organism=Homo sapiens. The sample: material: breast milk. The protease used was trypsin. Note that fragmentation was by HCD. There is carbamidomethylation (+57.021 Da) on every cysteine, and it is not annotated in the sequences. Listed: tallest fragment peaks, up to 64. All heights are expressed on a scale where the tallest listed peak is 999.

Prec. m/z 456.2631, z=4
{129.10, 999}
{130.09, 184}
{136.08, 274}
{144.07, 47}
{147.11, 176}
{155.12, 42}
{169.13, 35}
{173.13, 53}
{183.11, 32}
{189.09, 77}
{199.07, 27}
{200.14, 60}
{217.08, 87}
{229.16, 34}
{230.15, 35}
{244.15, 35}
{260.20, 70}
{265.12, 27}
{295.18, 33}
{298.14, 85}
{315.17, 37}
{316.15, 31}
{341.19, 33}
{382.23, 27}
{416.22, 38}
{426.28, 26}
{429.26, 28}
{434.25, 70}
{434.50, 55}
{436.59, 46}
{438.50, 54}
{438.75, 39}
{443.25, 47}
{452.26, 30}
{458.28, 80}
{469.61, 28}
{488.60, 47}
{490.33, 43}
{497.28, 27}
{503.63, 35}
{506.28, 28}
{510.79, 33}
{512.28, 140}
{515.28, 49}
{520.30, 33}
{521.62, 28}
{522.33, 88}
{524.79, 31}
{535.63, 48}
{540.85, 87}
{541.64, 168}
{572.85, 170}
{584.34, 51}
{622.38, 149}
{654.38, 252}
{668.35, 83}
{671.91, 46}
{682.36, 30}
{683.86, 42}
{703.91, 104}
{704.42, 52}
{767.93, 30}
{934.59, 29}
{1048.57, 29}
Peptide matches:
1) AKDTVYTKGRVM[+15.9949]PVLK 99%
Formula: C81H140N22O23S
Theoretical neutral mass: 1821.0182 Da
Precursor mass error: +2.8 ppm
Share of listed intensity explained: 76%
Protein match: Beta-casein (CSN2, P05814)
Species: Homo sapiens
Neutral mass: 1821.023 Da
Matched peaks: 129.10 (y1-H2O); 136.08 (Imm-Y); 654.38 (y11++); 130.09 (y1-NH3); 147.11 (y1); 572.85 (y10++); 541.64 (y14+++); 622.38 (y11-CH4SO++); 703.91 (y12++); 522.33 (y9++); 540.85 (y10-CH4SO++); 217.08 (int DT); 298.14 (b3-NH3); 458.28 (y8++); 189.09 (int DT-CO); 260.20 (y2); 200.14 (b2); 438.50 (y15++++); 584.34 (y15+++); 515.28 (b5); 671.91 (y12-CH4SO++); 436.59 (y11+++); 490.33 (y9-CH4SO++); 683.86 (b12++); 438.75 (y15++++ M+1); 416.22 (b4); 315.17 (b3); 183.11 (b2-NH3); 316.15 (int DTV); 521.62 (b14+++); 469.61 (y12+++); 265.12 (int YT); 199.07 (int DT-H2O); 497.28 (b5-H2O); 382.23 (y10+++); 426.28 (y8-CH4SO++)